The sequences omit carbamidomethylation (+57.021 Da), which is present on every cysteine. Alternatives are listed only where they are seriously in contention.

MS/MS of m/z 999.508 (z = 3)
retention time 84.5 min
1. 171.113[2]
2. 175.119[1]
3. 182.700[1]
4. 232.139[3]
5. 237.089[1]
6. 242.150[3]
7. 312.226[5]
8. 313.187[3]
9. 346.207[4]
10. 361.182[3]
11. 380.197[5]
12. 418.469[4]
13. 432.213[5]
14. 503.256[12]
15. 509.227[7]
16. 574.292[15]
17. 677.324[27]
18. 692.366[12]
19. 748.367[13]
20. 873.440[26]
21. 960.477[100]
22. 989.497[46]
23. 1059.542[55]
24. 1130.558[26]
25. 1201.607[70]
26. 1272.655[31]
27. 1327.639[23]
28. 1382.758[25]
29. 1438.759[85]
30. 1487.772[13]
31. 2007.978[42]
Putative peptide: AVAAPPGQEPAPPGSGPAATAAAVSEAVAAAEGR (prob. 99%)
PTMs: none | From protein: Aminoacyl-transfer RNA synthetases class-II family profile domain-containing protein (CHLRE_02g142352v5, A0A2K3E417) | Location: 347-380 | Observed mass: 2995.502 Da | Order not shown by the fragments: A1-V2, P5-Q8, E9-A11, P12-S15, G16-T20, E26-V28
Marked peaks: y10 at 960.48, y13 at 1201.61, y11 at 1059.54, b11 at 989.50, y23 at 2007.98, y14 at 1272.66, y12 at 1130.56, y9 at 873.44, b15 at 1327.64, y6 at 574.29, y5 at 503.26, b8 at 692.37, y4 at 432.21, y3 at 361.18, b3 at 242.15, b4 at 313.19, y2 at 232.14, b2 at 171.11, y1 at 175.12

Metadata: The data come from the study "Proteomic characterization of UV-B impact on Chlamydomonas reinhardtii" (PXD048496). organism=Chlamydomonas reinhardtii. Experimental condition: material: cells, membrane-enriched pellet; treatment: control (UV-B blocked); time: 16 h; medium: High Salt Medium. The digesting enzyme was trypsin. Instrument | Q Exactive HF.